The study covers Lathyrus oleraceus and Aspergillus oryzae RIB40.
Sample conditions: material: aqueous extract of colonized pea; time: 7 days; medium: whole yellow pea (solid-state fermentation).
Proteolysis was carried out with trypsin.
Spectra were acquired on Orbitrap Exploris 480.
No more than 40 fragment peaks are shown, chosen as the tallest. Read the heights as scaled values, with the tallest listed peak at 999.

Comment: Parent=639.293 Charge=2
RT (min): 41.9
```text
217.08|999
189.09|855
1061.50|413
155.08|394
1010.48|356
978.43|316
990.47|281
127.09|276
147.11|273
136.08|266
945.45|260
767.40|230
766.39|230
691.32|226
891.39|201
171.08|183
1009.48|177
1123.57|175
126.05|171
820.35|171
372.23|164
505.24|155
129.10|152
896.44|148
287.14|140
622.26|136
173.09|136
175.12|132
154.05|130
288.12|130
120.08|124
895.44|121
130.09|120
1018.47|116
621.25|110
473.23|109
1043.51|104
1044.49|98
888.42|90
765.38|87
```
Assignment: ADISAEWASGDR - fairly high, 90%
Matched intensity: 13% | Bonds covered: 6 of 11 | Taxon: Aspergillus oryzae | Order not shown by the fragments: A1-I3, A8-D11
Fragment annotation:
y1 175.12
y5 505.24
y6 691.32
y7 820.35
y8 891.39
y9 978.43